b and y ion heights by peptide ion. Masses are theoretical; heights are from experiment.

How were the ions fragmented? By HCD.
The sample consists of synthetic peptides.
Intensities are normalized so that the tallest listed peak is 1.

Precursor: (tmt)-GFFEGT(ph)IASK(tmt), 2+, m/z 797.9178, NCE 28
287.19 | 0.26 [b1]
376.28 | 0.58 [y1]
434.26 | 0.36 [b2]
463.31 | 0.51 [y2]
534.34 | 0.64 [y3]
581.33 | 0.29 [b3]
647.43 | 1.00 [y4]
710.37 | 0.51 [b4]
767.39 | 0.21 [b5]
885.46 | 0.12 [y6]
1132.53 | 0.07 [b8]
1161.58 | 0.05 [y8]

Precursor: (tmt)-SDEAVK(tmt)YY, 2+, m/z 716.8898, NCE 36
182.08 | 0.05 [y1]
317.20 | 0.17 [b1]
432.23 | 0.81 [b2]
544.82 | 0.75 [b6^2]
561.27 | 0.68 [b3]
626.35 | 0.40 [b7^2]
632.31 | 1.00 [b4]
702.40 | 0.70 [y3]
731.38 | 0.95 [b5]
801.47 | 0.28 [y4]
872.51 | 0.33 [y5]
1001.55 | 0.42 [y6]
1116.58 | 0.18 [y7]

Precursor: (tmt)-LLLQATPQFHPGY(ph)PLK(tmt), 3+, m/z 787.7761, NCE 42
293.71 | 0.09 [y3^2]
343.25 | 0.70 [b1]
376.28 | 0.95 [y1]
456.34 | 0.84 [b2]
489.36 | 0.17 [y2]
492.26 | 0.22 [y6^2]
569.42 | 0.65 [b3]
586.41 | 1.00 [y3]
697.48 | 0.68 [b4]
768.52 | 0.55 [b5]
829.44 | 0.12 [y4]
869.57 | 0.54 [b6]
886.46 | 0.18 [y5]
888.46 | 0.03 [b13^2]
983.52 | 0.33 [y6]
1094.68 | 0.11 [b8]
1241.75 | 0.03 [b9]

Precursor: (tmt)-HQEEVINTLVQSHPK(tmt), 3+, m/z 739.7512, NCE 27
305.70 | 0.09 [y3^2]
349.21 | 0.09 [y4^2]
376.28 | 0.23 [y1]
377.19 | 0.05 [b4^2]
413.24 | 0.09 [y5^2]
426.72 | 0.14 [b5^2]
462.78 | 0.09 [y6^2]
473.33 | 1.00 [y2]
483.27 | 0.05 [b6^2]
540.29 | 0.14 [b7^2]
590.81 | 0.41 [b8^2]
610.39 | 0.14 [y3]
626.86 | 0.05 [y9^2]
647.35 | 0.14 [b9^2]
696.89 | 0.14 [b10^2]
697.42 | 0.23 [y4]
753.37 | 0.05 [b4]
760.92 | 0.05 [b11^2]
804.43 | 0.09 [b12^2]
825.48 | 0.18 [y5]
852.44 | 0.09 [b5]
872.96 | 0.14 [b13^2]
924.55 | 0.09 [y6]
965.53 | 0.09 [b6]
1392.77 | 0.05 [b10]

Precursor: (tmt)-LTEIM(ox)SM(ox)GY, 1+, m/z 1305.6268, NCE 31
343.25 | 0.25 [b1]
386.14 | 0.02 [y3]
444.30 | 0.16 [b2]
473.17 | 0.02 [y4]
573.34 | 1.00 [b3]
620.21 | 0.01 [y5]
686.43 | 0.92 [b4]
833.46 | 0.24 [b5]
920.50 | 0.17 [b6]
1067.53 | 0.03 [b7]
1124.55 | 0.03 [b8]

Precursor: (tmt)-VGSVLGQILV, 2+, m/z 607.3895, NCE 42
118.09 | 0.01 [y1]
231.17 | 0.14 [y2]
329.24 | 0.11 [b1]
386.26 | 0.06 [b2]
473.29 | 0.29 [b3]
572.36 | 1.00 [b4]
685.44 | 0.44 [b5]
742.47 | 0.39 [b6]
870.52 | 0.62 [b7]
983.61 | 0.03 [b8]

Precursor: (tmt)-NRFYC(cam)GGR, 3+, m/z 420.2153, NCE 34
175.12 | 0.38 [y1]
225.10 | 0.08 [y4^2]
232.14 | 0.05 [y2]
250.66 | 0.39 [b2^2]
289.16 | 0.47 [y3]
306.63 | 0.06 [y5^2]
324.19 | 0.04 [b3^2]
344.21 | 0.07 [b1]
405.73 | 0.06 [b4^2]
449.19 | 1.00 [y4]
458.22 | 0.05 [y7^2]
485.74 | 0.07 [b5^2]
514.25 | 0.24 [b6^2]
542.76 | 0.49 [b7^2]
612.26 | 0.47 [y5]
759.32 | 0.25 [y6]